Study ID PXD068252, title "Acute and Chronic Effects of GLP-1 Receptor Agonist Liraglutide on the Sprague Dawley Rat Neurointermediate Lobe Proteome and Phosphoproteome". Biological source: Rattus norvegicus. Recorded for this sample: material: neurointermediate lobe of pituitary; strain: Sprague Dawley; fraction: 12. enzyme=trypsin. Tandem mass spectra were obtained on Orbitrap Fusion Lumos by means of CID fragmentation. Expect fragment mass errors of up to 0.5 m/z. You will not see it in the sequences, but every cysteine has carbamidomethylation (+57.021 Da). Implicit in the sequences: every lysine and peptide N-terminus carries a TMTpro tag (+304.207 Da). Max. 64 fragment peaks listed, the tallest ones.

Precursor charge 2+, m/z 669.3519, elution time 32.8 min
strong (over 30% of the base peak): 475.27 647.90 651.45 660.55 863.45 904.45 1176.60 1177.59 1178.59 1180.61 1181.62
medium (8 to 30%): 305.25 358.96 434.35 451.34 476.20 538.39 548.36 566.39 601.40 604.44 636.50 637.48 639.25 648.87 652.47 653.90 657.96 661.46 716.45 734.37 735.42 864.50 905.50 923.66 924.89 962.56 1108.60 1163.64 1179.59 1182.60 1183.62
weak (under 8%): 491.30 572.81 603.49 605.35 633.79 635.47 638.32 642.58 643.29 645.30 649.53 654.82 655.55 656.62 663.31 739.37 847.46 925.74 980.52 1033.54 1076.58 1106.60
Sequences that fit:
1) EGLGSDVNSR [very strong]
Precursor mass error: -1.1 ppm | Bond coverage: 7 of 9
Fragment ions: [(434.35, "b1"), (475.27, "y4"), (476.20, "y4 isotope"), (491.30, "b2"), (604.44, "b3"), (605.35, "b3 isotope"), (643.29, "b4-H2O"), (660.55, "prec-H2O++"), (734.37, "y7"), (847.46, "y8"), (863.45, "b6"), (864.50, "b6 isotope"), (904.45, "y9"), (905.50, "y9 isotope"), (962.56, "b7"), (1076.58, "b8"), (1163.64, "b9")]